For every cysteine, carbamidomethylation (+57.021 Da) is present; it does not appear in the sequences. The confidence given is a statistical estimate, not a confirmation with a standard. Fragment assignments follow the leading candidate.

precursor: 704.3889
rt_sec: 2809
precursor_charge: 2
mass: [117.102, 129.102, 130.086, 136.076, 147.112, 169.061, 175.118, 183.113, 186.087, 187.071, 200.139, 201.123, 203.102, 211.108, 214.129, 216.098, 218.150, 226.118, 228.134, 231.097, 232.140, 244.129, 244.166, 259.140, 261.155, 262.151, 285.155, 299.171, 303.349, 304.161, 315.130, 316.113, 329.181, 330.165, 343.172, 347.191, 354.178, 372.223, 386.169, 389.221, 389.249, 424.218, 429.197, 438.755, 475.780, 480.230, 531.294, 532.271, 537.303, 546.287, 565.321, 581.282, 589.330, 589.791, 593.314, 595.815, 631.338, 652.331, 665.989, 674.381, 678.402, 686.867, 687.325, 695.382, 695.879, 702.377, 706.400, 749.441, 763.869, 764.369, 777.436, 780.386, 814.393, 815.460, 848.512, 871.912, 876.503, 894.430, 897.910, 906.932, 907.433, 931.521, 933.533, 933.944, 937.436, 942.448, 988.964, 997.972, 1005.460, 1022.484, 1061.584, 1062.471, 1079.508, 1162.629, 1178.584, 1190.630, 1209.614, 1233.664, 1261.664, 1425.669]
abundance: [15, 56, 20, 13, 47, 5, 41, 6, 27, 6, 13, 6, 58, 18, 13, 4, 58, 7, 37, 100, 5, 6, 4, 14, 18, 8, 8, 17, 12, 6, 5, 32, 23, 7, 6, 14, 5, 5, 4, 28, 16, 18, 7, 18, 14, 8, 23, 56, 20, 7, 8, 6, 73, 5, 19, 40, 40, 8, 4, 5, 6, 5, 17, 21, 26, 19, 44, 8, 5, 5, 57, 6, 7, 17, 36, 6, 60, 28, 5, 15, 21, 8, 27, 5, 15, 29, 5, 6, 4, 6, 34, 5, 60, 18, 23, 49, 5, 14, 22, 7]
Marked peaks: 129.102 (y1-H2O) | 130.086 (y1-NH3) | 147.112 (y1) | 186.087 (internal GQ) | 200.139 (y2-H2O) | 201.123 (y2-NH3) | 214.129 (b2) | 218.150 (y2) | 228.134 (internal AVG) | 285.155 (internal VGQ) | 315.130 (internal GQE) | 329.181 (y3-H2O) | 330.165 (y3-NH3) | 343.172 (b3) | 347.191 (y3) | 386.169 (internal GQEA) | 389.221 (b7(2+)) | 438.755 (b8(2+)) | 480.230 (b4) | 531.294 (b10(2+)) | 532.271 (y5) | 565.321 (a5) | 593.314 (b5) | 595.815 (b11(2+)) | 631.338 (y6) | 678.402 (a6) | 695.382 (precursor-H2O(2+)) | 695.879 (precursor-NH3(2+)) | 702.377 (y7) | 706.400 (b6) | 749.441 (a7) | 777.436 (b7) | 815.460 (y8) | 848.512 (a8) | 876.503 (b8) | 933.533 (b9) | 1061.584 (b10) | 1162.629 (a11) | 1190.630 (b11) | 1233.664 (a12) | 1261.664 (b12)
Best candidate: GREHILAVGQEAK
Est. probability: 99%
PTMs: none
Chemical formula: C60H102N20O19
Calculated monoisotopic mass: 1406.7630 Da
Mass error: +0.2 ppm
Matched intensity: 54%
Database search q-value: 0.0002
Precursor neutral mass: 1406.763 Da
Stretches of unproven order: G1-R2

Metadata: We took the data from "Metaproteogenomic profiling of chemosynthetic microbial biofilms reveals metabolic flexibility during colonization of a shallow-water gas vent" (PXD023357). Recorded for this sample: organism: microbial mat metagenome (Epsilon- and Gammaproteobacteria); material: filamentous microbial biofilm; setting: shallow-water marine gas vent, about 3 m depth; extract: total protein, Laemmli buffer and urea, in-gel trypsin digest; method: label-free nanoLC-MS/MS, C18, Q Exactive HF, data-dependent acquisition. Digestion enzyme: trypsin.